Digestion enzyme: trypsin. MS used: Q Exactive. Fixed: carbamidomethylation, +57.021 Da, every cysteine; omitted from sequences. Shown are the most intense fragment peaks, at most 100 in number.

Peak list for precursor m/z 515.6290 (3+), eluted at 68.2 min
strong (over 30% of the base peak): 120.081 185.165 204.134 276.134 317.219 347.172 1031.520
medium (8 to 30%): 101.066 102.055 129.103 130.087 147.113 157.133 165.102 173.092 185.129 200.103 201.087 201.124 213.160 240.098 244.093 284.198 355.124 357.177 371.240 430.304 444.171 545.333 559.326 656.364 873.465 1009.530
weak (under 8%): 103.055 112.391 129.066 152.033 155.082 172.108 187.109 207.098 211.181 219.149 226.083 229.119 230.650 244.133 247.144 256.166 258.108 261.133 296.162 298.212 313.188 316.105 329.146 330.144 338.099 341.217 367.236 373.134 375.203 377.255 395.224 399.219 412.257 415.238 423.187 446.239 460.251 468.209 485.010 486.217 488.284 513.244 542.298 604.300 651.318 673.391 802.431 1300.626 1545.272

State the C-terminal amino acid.
Lysine, symbol K.

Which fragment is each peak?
{"y1": 147.113, "y2": 204.134, "y3": 317.219, "y4": 430.304, "y5": 545.333, "y6": 673.391, "y7": 802.431, "y8": 873.465, "b2": 213.160, "b4": 488.284, "b5": 559.326, "y1-H2O": 129.103, "y1-NH3": 130.087, "y2-NH3": 187.109, "y6-NH3": 656.364, "b5-NH3": 542.298, "a2": 185.165, "internal-ALA": 256.166, "internal-LLG": 284.198, "internal-QAL": 313.188, "internal-AEQ": 329.146, "internal-FQA": 347.172, "internal-EQD-H2O": 355.124, "internal-QDL": 357.177, "internal-EQD": 373.134, "internal-VFQ": 375.203, "internal-AEQD": 444.171, "internal-VFQA": 446.239, "internal-EQDL": 486.217, "E immonium": 102.055, "F immonium": 120.081}

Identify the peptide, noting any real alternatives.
{"LVFQALAEQDLLGK": "very strong, 99%"}